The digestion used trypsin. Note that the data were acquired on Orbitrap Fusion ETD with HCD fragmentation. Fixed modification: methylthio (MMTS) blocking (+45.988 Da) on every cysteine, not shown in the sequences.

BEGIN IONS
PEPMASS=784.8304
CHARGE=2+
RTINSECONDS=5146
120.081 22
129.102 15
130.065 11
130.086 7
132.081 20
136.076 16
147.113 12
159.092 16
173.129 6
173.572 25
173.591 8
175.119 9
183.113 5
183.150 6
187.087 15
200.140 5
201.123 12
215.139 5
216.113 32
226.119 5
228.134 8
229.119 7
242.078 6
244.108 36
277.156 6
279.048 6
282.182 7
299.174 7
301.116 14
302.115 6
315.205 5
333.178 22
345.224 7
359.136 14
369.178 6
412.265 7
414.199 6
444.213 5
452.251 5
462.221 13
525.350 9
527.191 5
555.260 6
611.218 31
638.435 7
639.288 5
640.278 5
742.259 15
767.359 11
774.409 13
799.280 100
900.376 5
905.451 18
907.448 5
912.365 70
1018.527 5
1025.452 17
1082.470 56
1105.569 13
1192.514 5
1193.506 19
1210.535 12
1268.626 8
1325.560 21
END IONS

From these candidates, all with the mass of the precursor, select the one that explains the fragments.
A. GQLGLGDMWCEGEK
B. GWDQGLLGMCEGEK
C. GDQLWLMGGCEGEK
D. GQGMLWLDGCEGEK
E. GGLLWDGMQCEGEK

B

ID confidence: high, 99%
Ion assignments: y(1)-H2O (129.102) | y(1)-NH3 (130.086) | y(1) (147.113) | immonium W (159.092) | a(2) (216.113) | b(2) (244.108) | int. CE (279.048) | int. QGL (299.174) | int. DQG (301.116) | int. WD (302.115) | y(3) (333.178) | b(3) (359.136) | int. DQGL (414.199) | y(4)-H2O (444.213) | y(4) (462.221) | b(5)-NH3 (527.191) | y(5) (611.218) | b(6)-H2O (639.288) | b(6)-NH3 (640.278) | y(6) (742.259) | y(7) (799.280) | y(8) (912.365) | y(9) (1025.452) | y(10) (1082.470) | y(11)-H2O (1192.514) | y(11)-NH3 (1193.506) | y(11) (1210.535) | y(12) (1325.560)